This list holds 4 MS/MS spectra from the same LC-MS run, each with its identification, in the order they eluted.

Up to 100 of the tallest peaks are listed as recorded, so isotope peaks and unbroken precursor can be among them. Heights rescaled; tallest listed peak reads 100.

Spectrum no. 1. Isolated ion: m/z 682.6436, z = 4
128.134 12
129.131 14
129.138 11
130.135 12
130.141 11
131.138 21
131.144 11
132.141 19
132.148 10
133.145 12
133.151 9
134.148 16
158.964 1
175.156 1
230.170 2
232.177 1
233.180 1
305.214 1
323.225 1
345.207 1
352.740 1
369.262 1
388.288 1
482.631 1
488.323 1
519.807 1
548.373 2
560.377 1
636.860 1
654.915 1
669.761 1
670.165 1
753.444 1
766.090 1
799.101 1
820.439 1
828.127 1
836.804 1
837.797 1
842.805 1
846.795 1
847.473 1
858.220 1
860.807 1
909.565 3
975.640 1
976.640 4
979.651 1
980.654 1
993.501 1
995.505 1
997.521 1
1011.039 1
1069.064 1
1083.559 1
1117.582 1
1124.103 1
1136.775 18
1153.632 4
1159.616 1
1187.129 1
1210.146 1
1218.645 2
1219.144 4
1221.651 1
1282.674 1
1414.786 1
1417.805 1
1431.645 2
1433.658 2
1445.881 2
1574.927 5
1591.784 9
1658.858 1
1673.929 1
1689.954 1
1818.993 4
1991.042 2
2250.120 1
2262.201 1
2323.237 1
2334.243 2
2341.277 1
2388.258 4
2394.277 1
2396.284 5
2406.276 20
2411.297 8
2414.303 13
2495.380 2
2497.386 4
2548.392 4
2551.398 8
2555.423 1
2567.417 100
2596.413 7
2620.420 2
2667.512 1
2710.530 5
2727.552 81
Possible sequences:
  (tmtpro)-K(tmtpro)GDEDEHGDK(tmtpro)RPK(tmtpro) (highly likely, 90%)
Molecular formula: C93[13C]28H199N25[15N]8O36
Calculated mass: 2726.5458 Da
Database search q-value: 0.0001
Residues whose order the peaks leave open: G2-D3, G8-D9, P12-K13
Peaks accounted for:
128.134 reporter
129.131 reporter
129.138 reporter
130.135 reporter
130.141 reporter
131.138 reporter
131.144 reporter
132.141 reporter
132.148 reporter
133.145 reporter
133.151 reporter
134.148 reporter
305.214 tag ion
352.740 y3 2+
369.262 b1 2+
482.631 y7 3+
519.807 b4 2+
548.373 y2
560.377 y4-NH3 2+
654.915 y6 2+
909.565 b3
1136.775 y4
1153.632 b5
1282.674 b6
1445.881 y7
1574.927 y8
1591.784 b9
1689.954 y9
1818.993 y10
1991.042 y12
2727.552 p

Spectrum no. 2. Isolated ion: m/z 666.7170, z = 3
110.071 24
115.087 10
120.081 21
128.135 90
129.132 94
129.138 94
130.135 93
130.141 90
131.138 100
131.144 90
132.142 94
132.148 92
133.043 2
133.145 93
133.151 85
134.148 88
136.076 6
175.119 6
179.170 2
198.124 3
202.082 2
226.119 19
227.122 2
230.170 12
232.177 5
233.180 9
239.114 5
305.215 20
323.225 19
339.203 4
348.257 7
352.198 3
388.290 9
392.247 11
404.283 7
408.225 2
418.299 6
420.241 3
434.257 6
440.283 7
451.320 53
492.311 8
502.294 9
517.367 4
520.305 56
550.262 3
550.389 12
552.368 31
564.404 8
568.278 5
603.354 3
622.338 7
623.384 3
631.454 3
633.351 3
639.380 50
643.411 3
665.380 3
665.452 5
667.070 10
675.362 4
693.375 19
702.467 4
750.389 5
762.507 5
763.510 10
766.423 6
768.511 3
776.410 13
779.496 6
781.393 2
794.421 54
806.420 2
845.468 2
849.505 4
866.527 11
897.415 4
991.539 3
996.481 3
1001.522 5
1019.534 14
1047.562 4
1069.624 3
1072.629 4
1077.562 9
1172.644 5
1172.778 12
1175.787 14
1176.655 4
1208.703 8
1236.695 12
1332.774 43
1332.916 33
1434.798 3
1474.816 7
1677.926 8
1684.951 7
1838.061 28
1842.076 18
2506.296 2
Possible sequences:
  (tmtpro)-ETSATPQISNLTK(tmtpro) (almost certain, 99%)
Molecular formula: C74[13C]14H150N18[15N]4O29
Calculated mass: 1997.1290 Da
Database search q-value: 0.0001
Residues whose order the peaks leave open: T2-S3, P6-Q7, N10-L11
Peaks accounted for:
128.135 reporter
129.132 reporter
129.138 reporter
130.135 reporter
130.141 reporter
131.138 reporter
131.144 reporter
132.142 reporter
132.148 reporter
133.145 reporter
133.151 reporter
134.148 reporter
305.215 tag ion
339.203 int. PQI
434.257 b1
451.320 y1
552.368 y2
622.338 b3
665.380 a4
675.362 b4-H2O
693.375 b4
766.423 a5
776.410 b5-H2O
779.496 y4
794.421 b5
849.505 y5-NH3
866.527 y5
991.539 a7
1001.522 b7-H2O
1019.534 b7

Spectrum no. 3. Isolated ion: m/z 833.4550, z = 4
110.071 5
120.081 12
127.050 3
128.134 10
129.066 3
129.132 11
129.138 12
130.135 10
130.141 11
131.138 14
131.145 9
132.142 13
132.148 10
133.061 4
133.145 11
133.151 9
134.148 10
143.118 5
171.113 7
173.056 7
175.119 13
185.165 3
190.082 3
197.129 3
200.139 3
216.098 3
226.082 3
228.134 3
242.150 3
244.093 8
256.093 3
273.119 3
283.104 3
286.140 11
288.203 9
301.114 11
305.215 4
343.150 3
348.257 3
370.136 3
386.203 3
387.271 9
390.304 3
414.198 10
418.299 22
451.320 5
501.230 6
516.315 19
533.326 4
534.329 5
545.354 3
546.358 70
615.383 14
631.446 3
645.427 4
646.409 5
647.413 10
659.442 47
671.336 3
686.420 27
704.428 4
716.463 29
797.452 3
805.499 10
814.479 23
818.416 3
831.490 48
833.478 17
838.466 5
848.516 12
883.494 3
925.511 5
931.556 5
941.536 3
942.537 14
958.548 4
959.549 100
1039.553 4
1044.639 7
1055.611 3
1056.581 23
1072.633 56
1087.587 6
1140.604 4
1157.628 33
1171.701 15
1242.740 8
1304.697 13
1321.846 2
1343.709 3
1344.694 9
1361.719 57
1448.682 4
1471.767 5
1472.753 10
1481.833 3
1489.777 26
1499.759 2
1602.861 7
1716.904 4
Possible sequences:
  (tmtpro)-IQIGDQIVAVDGTNLQGFTNQQAVEVLR (almost certain, 99%)
Molecular formula: C139[13C]7H241N39[15N]2O47
Calculated mass: 3329.7904 Da
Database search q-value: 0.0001
Residues whose order the peaks leave open: V10-T13
Peaks accounted for:
120.081 immonium F
128.134 reporter
129.132 reporter
129.138 reporter
130.135 reporter
130.141 reporter
131.138 reporter
131.145 reporter
132.142 reporter
132.148 reporter
133.145 reporter
133.151 reporter
134.148 reporter
143.118 int. IG-CO
171.113 int. IG
173.056 int. GD
175.119 y1
200.139 int. NL-CO
216.098 int. TN
228.134 int. NL
242.150 int. QI
244.093 int. DQ
273.119 int. GTN
286.140 int. IGD
288.203 y2
301.114 int. GDQ
305.215 tag ion
386.203 int. GTNL
387.271 y3
390.304 a1
414.198 int. QIGD
418.299 b1
516.315 y4
546.358 b2
615.383 y5
631.446 a3
659.442 b3
686.420 y6
716.463 b4
797.452 y7-NH3
814.479 y7
831.490 b5
925.511 y8-NH3
931.556 a6
941.536 b6-H2O
942.537 y8
959.549 b6
1039.553 y9-NH3
1044.639 a7
1055.611 b7-NH3
1056.581 y9
1072.633 b7
1140.604 y10-NH3
1157.628 y10
1171.701 b8
1242.740 b9
1304.697 y11
1343.709 y12-H2O
1344.694 y12-NH3
1361.719 y12
1471.767 y13-H2O
1472.753 y13-NH3
1489.777 y13
1602.861 y14
1716.904 y15

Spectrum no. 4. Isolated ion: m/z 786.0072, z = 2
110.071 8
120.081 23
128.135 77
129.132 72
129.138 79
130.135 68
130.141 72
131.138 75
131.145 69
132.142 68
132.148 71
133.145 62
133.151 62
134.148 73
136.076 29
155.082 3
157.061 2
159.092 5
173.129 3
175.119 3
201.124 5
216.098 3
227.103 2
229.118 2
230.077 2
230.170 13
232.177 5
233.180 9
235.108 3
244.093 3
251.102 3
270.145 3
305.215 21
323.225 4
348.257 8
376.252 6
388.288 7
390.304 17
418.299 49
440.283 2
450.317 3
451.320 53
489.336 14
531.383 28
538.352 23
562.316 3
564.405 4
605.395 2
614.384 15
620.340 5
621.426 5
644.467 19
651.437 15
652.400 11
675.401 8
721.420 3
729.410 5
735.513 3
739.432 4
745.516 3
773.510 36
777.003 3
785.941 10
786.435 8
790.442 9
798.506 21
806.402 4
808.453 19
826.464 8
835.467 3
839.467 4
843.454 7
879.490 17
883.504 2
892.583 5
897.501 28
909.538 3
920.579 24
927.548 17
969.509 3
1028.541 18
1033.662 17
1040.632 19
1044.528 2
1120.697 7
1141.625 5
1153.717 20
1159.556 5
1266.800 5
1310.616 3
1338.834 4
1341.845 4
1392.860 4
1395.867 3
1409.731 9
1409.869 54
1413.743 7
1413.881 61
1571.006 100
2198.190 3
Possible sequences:
  (tmtpro)-IILEFLSK(tmtpro) (almost certain, 99%)
Molecular formula: C63[13C]14H129N11[15N]4O18
Calculated mass: 1569.9991 Da
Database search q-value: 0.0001
Residues whose order the peaks leave open: none
Peaks accounted for:
120.081 immonium F
128.135 reporter
129.132 reporter
129.138 reporter
130.135 reporter
130.141 reporter
131.138 reporter
131.145 reporter
132.142 reporter
132.148 reporter
133.145 reporter
133.151 reporter
134.148 reporter
305.215 tag ion
390.304 a1
418.299 b1
451.320 y1
531.383 b2
538.352 y2
644.467 b3
651.437 y3
745.516 a4
773.510 b4
777.003 p-H2O 2+
798.506 y4
892.583 a5
909.538 y5-H2O
920.579 b5
927.548 y5
1033.662 b6
1040.632 y6
1120.697 b7
1153.717 y7
1571.006 p

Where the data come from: The sample was obtained from Rattus norvegicus. The peptides result from digestion with trypsin. MS instrument: Q Exactive HF.